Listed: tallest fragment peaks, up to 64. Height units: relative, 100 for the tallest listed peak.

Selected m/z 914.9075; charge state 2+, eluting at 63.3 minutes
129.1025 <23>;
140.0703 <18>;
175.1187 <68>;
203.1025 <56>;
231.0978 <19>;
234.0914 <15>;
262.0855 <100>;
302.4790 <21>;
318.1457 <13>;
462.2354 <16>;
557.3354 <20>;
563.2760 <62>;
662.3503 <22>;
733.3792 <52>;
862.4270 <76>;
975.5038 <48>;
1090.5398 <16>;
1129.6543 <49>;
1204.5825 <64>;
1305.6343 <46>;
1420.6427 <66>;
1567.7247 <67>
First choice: TC(cam)FDTNDLEAVTGTER
Assignment confidence: 99%
Elemental formula: C74H117N21O31S | Theoretical neutral mass: 1827.7945 Da | Precursor error: +3.2 ppm | Bond coverage: 12 of 15 | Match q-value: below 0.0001 | Residues whose order the peaks leave open: T1-C2, G13-E15
Labelled peaks: y1 175.1187, TE-CO internal 203.1025, TE internal 231.0978, a2 234.0914, b2 262.0855, y4 462.2354, y5 563.2760, y6 662.3503, y7 733.3792, y8 862.4270, y9 975.5038, y10 1090.5398, y11 1204.5825, y12 1305.6343, y13 1420.6427, y14 1567.7247

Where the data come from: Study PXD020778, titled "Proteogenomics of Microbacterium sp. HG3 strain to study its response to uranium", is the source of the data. Sample organism: Microbacterium sp. Sample conditions: strain: HG3. Proteins were proteolysed with trypsin. The experiment used Q Exactive HF as its mass spectrometer.